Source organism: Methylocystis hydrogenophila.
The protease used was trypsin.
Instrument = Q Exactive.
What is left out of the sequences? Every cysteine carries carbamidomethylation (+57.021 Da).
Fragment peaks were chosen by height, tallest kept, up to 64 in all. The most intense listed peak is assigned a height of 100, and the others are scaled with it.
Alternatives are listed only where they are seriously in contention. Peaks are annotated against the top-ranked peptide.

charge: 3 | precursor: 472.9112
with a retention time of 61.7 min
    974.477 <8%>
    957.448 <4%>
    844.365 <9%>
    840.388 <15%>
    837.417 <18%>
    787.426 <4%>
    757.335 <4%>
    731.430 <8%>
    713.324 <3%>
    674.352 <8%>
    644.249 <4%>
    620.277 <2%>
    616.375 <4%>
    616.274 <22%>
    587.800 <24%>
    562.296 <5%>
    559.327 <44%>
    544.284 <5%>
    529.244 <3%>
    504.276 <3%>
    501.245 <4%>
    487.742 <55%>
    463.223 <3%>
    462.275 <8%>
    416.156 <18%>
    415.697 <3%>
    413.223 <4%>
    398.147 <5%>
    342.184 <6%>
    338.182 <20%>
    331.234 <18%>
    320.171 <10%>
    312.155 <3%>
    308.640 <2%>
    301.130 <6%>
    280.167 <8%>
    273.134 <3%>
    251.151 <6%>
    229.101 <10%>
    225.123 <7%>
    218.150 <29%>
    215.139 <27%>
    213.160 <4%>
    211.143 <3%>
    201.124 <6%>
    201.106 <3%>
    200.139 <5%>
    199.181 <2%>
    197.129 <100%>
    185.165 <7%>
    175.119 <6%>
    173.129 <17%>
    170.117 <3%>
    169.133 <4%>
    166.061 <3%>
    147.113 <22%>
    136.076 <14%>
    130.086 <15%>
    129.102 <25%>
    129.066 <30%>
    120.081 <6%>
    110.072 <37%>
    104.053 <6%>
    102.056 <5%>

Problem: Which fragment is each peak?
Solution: 147.113 is y1 +K; 218.150 is y2 +A; 331.234 is y3 +I; 462.275 is y4 +M; 559.327 is y5 +P; 280.167 is y5++; 674.352 is y6 +D; 837.417 is y7 +Y; 974.477 is y8 +H; 487.742 is y8++; 544.284 is y9++ +I; 587.800 is y10++ +S; 129.102 is y1-H2O; 130.086 is y1-NH3; 200.139 is y2-H2O; 201.124 is y2-NH3; 957.448 is y8-NH3; 225.123 is b2-H2O; 312.155 is b3-H2O; 562.296 is b5-H2O; 840.388 is b7-H2O; 102.056 is a1; 215.139 is a2; 201.106 is int PM-CO; 229.101 is int PM; 251.151 is int IH; 273.134 is int HY-CO; 301.130 is int HY; 320.171 is int SIH-H2O; 338.182 is int SIH; 342.184 is int PMI; 413.223 is int PMIA; 416.156 is int HYD; 501.245 is int SIHY; 529.244 is int IHYD; 104.053 is M immonium; 110.072 is H immonium; 136.076 is Y immonium

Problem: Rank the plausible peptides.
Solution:
#1 EISIHYDPMIAK (very high)